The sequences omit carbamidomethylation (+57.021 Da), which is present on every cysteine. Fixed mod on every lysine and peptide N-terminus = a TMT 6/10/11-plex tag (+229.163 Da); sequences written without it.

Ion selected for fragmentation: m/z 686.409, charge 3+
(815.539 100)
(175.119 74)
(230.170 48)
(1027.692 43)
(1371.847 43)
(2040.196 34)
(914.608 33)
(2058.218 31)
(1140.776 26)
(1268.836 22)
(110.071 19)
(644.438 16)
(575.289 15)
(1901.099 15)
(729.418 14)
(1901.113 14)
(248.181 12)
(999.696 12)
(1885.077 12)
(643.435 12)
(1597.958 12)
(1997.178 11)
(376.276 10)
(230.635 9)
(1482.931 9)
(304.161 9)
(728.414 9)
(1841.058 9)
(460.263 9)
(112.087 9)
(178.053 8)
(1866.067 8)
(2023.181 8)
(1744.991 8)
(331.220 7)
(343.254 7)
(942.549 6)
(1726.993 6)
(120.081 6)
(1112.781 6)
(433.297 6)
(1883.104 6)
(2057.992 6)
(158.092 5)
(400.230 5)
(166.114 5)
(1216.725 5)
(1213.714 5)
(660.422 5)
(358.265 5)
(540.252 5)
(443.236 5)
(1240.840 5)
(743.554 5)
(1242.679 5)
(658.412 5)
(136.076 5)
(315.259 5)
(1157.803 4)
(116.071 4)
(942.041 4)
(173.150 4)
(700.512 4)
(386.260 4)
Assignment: LKDVLLQVDDERR
Conf.: confident
Runners-up: none
Mods: only the fixed ones; Elemental formula: C84[13C]8H159N23[15N]2O27; Monoisotopic mass: 2056.2046 Da; Matched intensity: 56%; Bonds covered: 11 of 12; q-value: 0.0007; Taxon: Homo sapiens; Neutral mass: 2056.205 Da
Ions assigned:
112.087 imm R-17
158.092 y(1)-17
166.114 y(2)^2+
175.119 y(1)
230.170 tag ion
230.635 y(3)^2+
315.259 a(1)
331.220 y(2)
343.254 b(1)
443.236 y(3)-17
460.263 y(3)
575.289 y(4)
700.512 b(2)
815.539 b(3)
914.608 b(4)
999.696 a(5)
1027.692 b(5)
1112.781 a(6)
1140.776 b(6)
1240.840 a(7)
1242.679 y(10)
1268.836 b(7)
1482.931 b(9)
1597.958 b(10)
1726.993 b(11)
1866.067 b(12)-17
1883.104 b(12)

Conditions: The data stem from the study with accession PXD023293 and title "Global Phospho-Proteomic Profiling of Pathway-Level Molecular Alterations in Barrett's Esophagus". The sample derives from Homo sapiens. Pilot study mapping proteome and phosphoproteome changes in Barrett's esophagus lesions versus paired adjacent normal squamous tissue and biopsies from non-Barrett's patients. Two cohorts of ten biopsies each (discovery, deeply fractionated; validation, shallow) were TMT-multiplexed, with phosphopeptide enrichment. Recorded for this sample: material: esophageal biopsy; multiplexed: Barrett's esophagus, paired adjacent normal and non-Barrett's control biopsies. The digesting enzyme was trypsin. The spectra were recorded on Q Exactive HF-X. The software merged each recognised isotope cluster into one peak at charge 1.